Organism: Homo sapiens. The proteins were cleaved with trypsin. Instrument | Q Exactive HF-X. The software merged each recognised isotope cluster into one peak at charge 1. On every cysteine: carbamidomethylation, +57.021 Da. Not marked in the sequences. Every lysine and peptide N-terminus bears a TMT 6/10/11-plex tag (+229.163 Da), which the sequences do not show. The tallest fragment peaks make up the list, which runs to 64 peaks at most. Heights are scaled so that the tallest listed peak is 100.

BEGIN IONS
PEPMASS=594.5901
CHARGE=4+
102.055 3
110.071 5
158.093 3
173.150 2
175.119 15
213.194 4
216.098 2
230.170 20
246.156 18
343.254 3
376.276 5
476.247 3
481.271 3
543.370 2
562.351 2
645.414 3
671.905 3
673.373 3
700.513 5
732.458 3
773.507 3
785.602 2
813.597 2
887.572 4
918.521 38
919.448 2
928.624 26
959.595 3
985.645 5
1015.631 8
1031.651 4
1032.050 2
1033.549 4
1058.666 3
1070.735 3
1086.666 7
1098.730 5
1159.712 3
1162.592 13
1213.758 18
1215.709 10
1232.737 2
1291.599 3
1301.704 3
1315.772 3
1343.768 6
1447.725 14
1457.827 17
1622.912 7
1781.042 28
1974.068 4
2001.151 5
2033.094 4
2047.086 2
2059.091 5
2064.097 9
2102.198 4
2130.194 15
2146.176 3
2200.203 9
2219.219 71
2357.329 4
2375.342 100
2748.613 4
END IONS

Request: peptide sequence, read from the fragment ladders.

Precursor m/z 594.5901 at 4+ works out to 2374.331 Da neutral mass.

From a start of water plus a proton (19.018), the y ions read from the C-terminal end:
y1 175.119: +156.101 = R
y2 246.156: +71.037 = A
y4 732.458: +486.302 = a gap that may be E + K(+229.16) (this step gives no order)
y(n) 918.521: +186.063 = a gap that may be W, or A + D, or E + G (this step gives no order)
y(n) 1033.549: +115.028 = D
y(n) 1162.592: +129.043 = E
y(n) 1447.725: +285.133 = a gap that may be E + R, or V + W (this step gives no order)
y(n) 2033.094: +585.369 = an unassigned stretch
Last y ion to whole peptide (MH+): 342.24 = L/I with the terminal +229.16

In the b series, reading runs from the N-terminus and begins at a proton (1.007):
b1 343.254: +342.247 = L/I with the terminal +229.16
b2 700.513: +357.259 = K(+229.16)
b3 813.597: +113.084 = L/I
b4 928.624: +115.027 = D
b5 985.645: +57.021 = G
b6 1098.730: +113.085 = L/I
b7 1213.758: +115.028 = D
b9 1457.827: +244.069 = a gap that may be D + E, or M(+15.99) + P (this step gives no order)
b(n) 2001.151: +543.324 = a gap that may be K(+229.16) + W (this step gives no order)
b(n) 2130.194: +129.043 = E
Whole peptide (MH+, less water) minus the last b ion: 227.13 = a gap that may be A + R, or L/I + N, or Q + V (this step gives no order)

Given the precursor mass, the b ion at 2001.151 and the y ion at 732.458 break bonds that are 357.26 apart: K(+229.16)

These steps get as far as LKLDGLDED{186.063}KEAR, leaving the gaps open. Each L may be isoleucine.

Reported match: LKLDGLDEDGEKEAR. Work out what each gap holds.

The gap of 186.063 is GE, calculated 186.064.
Peptide mass: 2374.331 Da (calculated).

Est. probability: 99%
Assigned peaks: 102.055 (imm(E)) | 158.093 (y1-NH3+) | 175.119 (y1+) | 230.170 (cleaved tag) | 246.156 (y2+) | 343.254 (b1+) | 671.905 (b8++) | 673.373 (GEKE internal) | 700.513 (b2+) | 732.458 (y4+) | 785.602 (a3+) | 813.597 (b3+) | 918.521 (y6+) | 928.624 (b4+) | 985.645 (b5+) | 1033.549 (y7+) | 1070.735 (a6+) | 1098.730 (b6+) | 1162.592 (y8+) | 1213.758 (b7+) | 1447.725 (y11+) | 1457.827 (b9+) | 2001.151 (b12+) | 2033.094 (y14+) | 2102.198 (a13+) | 2130.194 (b13+) | 2375.342 (precursor+)